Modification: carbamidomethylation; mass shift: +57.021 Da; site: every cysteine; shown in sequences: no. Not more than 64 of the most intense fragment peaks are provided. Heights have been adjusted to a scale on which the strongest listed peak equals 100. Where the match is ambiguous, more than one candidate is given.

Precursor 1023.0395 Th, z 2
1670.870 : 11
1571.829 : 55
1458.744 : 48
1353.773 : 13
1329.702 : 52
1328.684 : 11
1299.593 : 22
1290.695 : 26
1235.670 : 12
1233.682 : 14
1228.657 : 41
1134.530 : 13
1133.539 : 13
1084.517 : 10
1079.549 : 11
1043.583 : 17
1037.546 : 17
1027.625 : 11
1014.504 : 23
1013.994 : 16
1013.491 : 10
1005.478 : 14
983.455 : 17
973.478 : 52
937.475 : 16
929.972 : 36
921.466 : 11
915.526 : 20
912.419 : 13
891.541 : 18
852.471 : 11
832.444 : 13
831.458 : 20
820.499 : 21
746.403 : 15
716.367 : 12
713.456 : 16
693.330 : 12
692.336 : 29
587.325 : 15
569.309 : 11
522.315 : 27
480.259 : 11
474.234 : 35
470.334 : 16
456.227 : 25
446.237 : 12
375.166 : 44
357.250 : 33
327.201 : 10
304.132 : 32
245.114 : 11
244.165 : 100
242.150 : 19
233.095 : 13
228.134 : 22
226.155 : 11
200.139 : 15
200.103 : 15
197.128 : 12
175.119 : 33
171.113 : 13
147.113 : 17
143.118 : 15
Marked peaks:
mz,ion
143.118,internal AV-28
147.113,y1
171.113,internal AV
226.155,y2-18
233.095,b2
242.150,internal AAV
244.165,y2
304.132,b3
357.250,y3
375.166,b4
456.227,b5-18
470.334,y4
474.234,b5
569.309,b6-18
587.325,b6
713.456,y7
716.367,b7
1043.583,y10
1228.657,y12
1329.702,y13
1458.744,y14
1571.829,y15
Putative peptide: TMAAVLETGQQSDGSVLLPK [fairly high]
Molecular formula: C87H149N23O31S
Calculated monoisotopic mass: 2044.0511 Da
Error: +6.5 ppm
Share of listed intensity explained: 47%
Cleavages seen: 13 of 19
Measured neutral mass: 2044.064 Da
Order taken from the database: T1-M2, G9-Q10, Q11-D13, G14-V16

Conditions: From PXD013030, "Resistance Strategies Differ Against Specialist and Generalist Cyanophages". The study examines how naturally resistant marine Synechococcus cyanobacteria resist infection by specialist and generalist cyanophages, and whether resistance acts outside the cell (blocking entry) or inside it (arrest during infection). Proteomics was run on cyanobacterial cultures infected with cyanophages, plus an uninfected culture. Experimental condition: organism: Synechococcus; treatment: cyanophage infection. Cleavage enzyme: trypsin. The instrument in this experiment was Q Exactive; ions were fragmented by HCD.